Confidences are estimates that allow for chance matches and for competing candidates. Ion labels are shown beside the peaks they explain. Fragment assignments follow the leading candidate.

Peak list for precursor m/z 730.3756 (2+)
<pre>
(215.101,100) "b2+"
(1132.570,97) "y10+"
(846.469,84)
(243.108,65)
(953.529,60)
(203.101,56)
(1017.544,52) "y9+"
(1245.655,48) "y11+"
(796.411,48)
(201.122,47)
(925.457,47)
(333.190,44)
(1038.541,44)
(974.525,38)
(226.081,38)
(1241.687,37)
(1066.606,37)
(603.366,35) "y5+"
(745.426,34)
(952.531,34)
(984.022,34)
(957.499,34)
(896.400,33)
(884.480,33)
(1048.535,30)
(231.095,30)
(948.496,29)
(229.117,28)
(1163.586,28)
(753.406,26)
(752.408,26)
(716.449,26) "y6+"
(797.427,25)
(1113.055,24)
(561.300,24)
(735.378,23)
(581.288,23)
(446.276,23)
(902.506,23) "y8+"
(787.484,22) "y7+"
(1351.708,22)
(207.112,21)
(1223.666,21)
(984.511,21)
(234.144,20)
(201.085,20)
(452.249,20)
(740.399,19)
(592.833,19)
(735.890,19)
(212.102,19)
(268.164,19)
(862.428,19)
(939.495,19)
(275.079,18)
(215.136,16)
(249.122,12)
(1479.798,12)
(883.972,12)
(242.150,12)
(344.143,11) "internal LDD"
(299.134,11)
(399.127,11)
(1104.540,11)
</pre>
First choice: DVLDDDAITEIIK
Confidence: probable
Chemical formula: C63H106N14O25
Calculated monoisotopic mass: 1458.7454 Da
Explained intensity: 21%
Cleavages seen: 7 of 12
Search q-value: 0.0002
Organism: Phaeodactylum tricornutum
Order taken from the database: D1-V2, T9-K13
Probable second peptide in the scan: TTNQFTEEAESSLKEAILESKEAFSK, charge 4, m/z 730.11; its peaks: b2+ 203.10, y2+ 234.14, y4+ 452.25, y5+ 581.29, y7+ 796.41, y8+ 925.46, y9+ 1038.54, y12+ 1351.71, y13+ 1479.80

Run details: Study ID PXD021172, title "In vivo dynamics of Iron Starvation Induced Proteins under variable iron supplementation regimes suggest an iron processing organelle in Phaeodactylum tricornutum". Organism: Phaeodactylum tricornutum. Digestion: trypsin. These spectra were measured on Q Exactive Plus.